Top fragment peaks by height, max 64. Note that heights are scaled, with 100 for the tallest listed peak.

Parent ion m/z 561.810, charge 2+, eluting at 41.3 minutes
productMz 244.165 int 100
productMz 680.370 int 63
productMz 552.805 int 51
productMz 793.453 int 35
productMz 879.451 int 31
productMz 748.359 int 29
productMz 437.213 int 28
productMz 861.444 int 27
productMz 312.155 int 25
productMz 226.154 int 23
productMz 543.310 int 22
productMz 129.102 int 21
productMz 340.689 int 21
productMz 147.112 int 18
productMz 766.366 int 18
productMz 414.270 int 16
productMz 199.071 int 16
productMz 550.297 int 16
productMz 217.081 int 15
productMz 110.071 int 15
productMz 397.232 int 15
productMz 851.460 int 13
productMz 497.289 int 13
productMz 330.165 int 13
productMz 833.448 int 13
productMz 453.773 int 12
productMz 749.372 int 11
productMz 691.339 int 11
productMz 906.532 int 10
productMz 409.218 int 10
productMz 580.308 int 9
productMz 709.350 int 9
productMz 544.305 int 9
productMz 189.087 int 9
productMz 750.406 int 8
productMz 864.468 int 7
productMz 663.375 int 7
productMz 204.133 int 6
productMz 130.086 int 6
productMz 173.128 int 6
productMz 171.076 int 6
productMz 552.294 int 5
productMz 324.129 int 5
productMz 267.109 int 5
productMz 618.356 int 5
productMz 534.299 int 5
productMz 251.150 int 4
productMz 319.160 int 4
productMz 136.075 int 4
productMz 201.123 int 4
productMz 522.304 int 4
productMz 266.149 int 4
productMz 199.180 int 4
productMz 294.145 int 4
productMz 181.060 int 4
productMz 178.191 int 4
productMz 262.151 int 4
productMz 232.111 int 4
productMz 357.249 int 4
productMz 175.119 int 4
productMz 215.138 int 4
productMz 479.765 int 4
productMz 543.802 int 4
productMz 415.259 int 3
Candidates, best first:
1. ESLLHEGLPK 99%
Calculated mass: 1121.6081 Da
Cleavages seen: 9 of 9
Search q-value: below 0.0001
Precursor neutral mass: 1121.605 Da
Residues whose order the peaks leave open: none
Interpreted peaks: [(244.165, "y2"), (680.370, "y6"), (552.805, "p-H2O++"), (793.453, "y7"), (879.451, "b8"), (748.359, "b7-H2O"), (437.213, "internal-LHEG"), (861.444, "b8-H2O"), (312.155, "b3-H2O"), (226.154, "y2-H2O"), (543.310, "y5"), (129.102, "y1-H2O"), (340.689, "y6++"), (147.112, "y1"), (766.366, "b7"), (414.270, "y4"), (199.071, "b2-H2O"), (217.081, "b2"), (110.071, "imm H"), (397.232, "y7++"), (851.460, "a8"), (497.289, "y9++"), (330.165, "b3"), (453.773, "y8++"), (691.339, "b6-H2O"), (906.532, "y8"), (580.308, "b5"), (709.350, "b6"), (189.087, "a2"), (130.086, "y1-NH3"), (173.128, "internal-SL-CO"), (324.129, "internal-HEG"), (267.109, "internal-HE"), (251.150, "internal-LH"), (201.123, "internal-SL"), (357.249, "y3")]

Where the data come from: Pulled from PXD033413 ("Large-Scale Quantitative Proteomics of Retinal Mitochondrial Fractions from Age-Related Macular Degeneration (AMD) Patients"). The material is from Homo sapiens. Label-free quantitative proteomics of organelle (mitochondria)-enriched fractions of retinal pigment epithelium from human donor eyes, comparing donors without AMD (Minnesota Grading System stage 1) with donors with early AMD (stage 2). The aim is to find dysregulation of the RPE mitochondrial proteome during the transition from healthy aging to early AMD. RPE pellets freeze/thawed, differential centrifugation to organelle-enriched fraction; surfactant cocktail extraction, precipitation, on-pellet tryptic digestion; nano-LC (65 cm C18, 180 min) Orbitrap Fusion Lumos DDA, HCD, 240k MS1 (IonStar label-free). Sample details: material: retinal pigment epithelium, organelle-enriched fraction; clinical group: early AMD (Minnesota Grading System stage 2). Digestion enzyme: trypsin. Measurements were performed with Orbitrap Fusion Lumos as the instrument.